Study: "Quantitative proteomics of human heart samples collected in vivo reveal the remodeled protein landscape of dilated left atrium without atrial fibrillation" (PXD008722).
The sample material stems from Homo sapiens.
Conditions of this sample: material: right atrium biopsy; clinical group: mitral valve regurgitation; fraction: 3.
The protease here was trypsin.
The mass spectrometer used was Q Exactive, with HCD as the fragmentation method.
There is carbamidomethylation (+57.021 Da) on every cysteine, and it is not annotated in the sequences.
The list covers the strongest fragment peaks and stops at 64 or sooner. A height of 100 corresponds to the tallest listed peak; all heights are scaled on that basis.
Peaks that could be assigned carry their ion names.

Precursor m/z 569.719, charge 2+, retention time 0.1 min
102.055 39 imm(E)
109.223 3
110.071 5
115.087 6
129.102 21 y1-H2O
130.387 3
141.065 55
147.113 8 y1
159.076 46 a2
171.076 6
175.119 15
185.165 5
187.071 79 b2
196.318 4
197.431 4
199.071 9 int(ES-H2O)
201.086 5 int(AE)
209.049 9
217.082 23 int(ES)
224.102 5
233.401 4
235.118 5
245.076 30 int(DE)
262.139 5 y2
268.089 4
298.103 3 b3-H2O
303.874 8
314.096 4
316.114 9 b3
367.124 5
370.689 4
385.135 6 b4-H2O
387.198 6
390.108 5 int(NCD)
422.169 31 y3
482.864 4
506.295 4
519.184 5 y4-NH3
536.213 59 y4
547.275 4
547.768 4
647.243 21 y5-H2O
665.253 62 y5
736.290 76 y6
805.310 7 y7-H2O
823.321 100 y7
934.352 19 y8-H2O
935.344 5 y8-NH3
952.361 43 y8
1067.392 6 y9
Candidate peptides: {"ADESAENCDK": "almost certain"}
PTMs: only the fixed ones
Elemental formula: C42H67N13O22S
Bonds covered: 9 of 9
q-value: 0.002
Species: Homo sapiens
Order not shown by the fragments: none